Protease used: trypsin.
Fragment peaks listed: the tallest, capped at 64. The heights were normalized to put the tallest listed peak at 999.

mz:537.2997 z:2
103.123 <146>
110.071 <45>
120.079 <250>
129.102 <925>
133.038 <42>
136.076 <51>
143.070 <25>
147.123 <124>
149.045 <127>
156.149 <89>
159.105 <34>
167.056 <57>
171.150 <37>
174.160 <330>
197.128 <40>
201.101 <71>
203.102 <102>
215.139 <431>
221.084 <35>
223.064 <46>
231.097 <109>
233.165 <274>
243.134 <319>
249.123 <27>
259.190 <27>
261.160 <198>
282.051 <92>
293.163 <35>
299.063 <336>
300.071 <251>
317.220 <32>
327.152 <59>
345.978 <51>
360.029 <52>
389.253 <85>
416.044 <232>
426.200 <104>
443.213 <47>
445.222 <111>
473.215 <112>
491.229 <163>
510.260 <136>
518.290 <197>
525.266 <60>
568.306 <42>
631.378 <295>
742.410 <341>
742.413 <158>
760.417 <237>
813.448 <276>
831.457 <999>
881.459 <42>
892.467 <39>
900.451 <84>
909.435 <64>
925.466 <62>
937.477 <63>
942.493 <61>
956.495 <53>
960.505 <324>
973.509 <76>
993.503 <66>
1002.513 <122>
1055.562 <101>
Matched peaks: 215.139 a2+, 243.134 b2+, 389.253 y3+, 443.213 b4+, 518.290 y4+, 631.378 y5+, 742.410 y6-H2O+, 760.417 y6+, 813.448 y7-H2O+, 831.457 y7+, 881.459 b8-H2O+, 942.493 y8-H2O+, 960.505 y8+
First choice: LEAELETIR
Conf.: probable
PTMs: none | Chemical formula: C46H80N12O17 | Theoretical neutral mass: 1072.5764 Da | Error: +7.8 ppm | Intensity explained: 38% | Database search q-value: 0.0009 | Order not shown by the fragments: T7-R9